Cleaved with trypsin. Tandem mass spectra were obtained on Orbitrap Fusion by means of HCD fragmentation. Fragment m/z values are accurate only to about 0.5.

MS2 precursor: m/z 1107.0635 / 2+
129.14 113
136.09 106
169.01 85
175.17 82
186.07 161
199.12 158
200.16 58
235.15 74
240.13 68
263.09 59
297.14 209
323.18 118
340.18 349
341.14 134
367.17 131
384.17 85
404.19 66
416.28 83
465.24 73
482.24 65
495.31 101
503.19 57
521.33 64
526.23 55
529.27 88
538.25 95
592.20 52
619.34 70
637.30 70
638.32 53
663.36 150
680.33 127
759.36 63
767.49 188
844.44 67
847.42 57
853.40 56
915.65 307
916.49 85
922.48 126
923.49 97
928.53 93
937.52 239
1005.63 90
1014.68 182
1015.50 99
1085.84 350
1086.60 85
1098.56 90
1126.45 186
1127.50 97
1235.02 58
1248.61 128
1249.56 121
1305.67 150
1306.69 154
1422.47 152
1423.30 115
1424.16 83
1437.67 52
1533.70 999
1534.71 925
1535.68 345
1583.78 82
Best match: AAPTPAK[Carbamyl]PMGPNDYMVIGLAR (confidence 45%); alternatively [Carbamyl]-AAPTPAKPMGPNDYMVIGLAR (confidence 45%)
Too few site-determining ions to place the modification firmly.
Neutral mass: 2212.112 Da
Fragment matches for the first candidate: 1533.70 [y14], 1534.71 [y14 isotope], 767.49 [y14++], 1306.69 [y12 isotope], 663.36 [b7-NH3], 1305.67 [y12], 341.14 [b4], 1248.61 [y11], 680.33 [b7], 922.48 [y8], 1249.56 [y11 isotope], 323.18 [b4-H2O], 136.09 [immonium Y], 529.27 [y5], 416.28 [y4], 175.17 [y1], 637.30 [b13-H2O++], 240.13 [b3], 853.40 [y15++], 1437.67 [b14-NH3]